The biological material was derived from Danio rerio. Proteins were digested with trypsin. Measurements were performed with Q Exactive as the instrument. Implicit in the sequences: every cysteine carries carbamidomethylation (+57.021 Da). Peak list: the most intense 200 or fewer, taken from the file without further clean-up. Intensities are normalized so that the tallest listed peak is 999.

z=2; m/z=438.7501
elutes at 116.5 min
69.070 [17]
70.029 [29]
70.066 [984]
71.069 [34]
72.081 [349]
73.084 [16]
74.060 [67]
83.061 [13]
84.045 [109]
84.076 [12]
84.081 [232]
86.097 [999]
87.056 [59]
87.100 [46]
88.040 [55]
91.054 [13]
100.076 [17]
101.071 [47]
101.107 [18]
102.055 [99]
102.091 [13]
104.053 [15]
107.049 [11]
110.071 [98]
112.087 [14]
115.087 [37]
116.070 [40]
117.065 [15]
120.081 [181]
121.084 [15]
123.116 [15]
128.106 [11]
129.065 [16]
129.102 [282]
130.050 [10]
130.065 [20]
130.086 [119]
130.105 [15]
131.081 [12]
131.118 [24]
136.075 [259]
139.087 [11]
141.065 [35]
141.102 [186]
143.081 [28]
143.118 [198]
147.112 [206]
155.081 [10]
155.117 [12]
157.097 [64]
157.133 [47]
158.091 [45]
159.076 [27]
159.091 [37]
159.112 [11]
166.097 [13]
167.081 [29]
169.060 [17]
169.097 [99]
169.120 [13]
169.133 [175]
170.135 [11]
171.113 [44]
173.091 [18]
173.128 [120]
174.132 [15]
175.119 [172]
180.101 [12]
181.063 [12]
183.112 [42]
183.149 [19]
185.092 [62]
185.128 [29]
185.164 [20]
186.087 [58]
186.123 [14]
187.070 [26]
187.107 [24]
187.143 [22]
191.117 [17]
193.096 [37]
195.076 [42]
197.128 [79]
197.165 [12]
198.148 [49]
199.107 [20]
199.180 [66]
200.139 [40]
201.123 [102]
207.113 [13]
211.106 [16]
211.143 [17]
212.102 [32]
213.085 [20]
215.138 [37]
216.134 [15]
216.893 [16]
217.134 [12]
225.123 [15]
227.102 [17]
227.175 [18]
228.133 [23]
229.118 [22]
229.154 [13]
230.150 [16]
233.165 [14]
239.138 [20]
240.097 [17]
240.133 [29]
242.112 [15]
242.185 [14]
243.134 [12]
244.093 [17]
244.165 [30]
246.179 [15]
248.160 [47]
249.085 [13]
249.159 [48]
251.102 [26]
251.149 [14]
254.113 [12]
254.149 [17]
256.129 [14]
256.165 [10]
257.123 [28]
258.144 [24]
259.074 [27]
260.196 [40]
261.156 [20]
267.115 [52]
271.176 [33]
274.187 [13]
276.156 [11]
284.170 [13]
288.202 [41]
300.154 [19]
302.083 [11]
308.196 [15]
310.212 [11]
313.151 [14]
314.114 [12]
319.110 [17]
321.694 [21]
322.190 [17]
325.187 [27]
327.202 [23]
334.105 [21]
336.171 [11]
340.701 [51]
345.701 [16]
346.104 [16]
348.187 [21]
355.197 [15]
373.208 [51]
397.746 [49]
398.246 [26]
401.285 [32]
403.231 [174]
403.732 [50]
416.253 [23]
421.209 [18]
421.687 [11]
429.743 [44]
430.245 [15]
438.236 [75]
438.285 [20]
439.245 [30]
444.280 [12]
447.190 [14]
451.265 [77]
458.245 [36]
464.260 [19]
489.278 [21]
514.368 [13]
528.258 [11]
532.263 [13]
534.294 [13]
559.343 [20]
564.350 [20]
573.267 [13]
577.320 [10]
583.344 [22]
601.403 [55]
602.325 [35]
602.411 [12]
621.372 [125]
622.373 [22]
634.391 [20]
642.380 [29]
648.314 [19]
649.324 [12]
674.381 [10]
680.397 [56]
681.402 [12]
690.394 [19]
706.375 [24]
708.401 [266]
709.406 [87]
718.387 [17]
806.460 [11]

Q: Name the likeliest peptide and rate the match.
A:
* APSGLYLR (99%)

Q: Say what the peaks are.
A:
70.066	imm P
71.069	imm P isotope
86.097	imm L/I
87.100	imm L/I isotope
112.087	imm R-NH3
136.075	imm Y
141.102	a(2)
143.118	GL-CO internal
157.097	PS-CO internal
158.091	y(1)-NH3
167.081	PS-H2O internal
169.097	b(2)
171.113	GL internal
175.119	y(1)
185.092	PS internal
228.133	a(3)
240.133	SGL-H2O internal
242.112	PSG internal
256.129	b(3)
258.144	SGL internal
271.176	y(2)-NH3
288.202	y(2)
313.151	b(4)
345.701	y(6)-H2O^2
355.197	PSGL internal
403.231	y(7)^2
403.732	y(7)^2 isotope
421.209	SGLY internal
429.743	precursor-H2O^2
430.245	precursor-H2O^2 isotope
451.265	y(3)
564.350	y(4)
621.372	y(5)
622.373	y(5) isotope
690.394	y(6)-H2O
708.401	y(6)
709.406	y(6) isotope

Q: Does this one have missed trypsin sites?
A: No missed sites.

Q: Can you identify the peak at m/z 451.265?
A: The identity of the m/z 451.265 peak is y(3): the last 3 residues (YLR), charge 1+.

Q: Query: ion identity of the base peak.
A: m/z 86.097 corresponds to imm L/I, i.e. the immonium ion of leucine or isoleucine.

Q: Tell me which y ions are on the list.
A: y1, y2, y3, y4, y5, y6 and y7.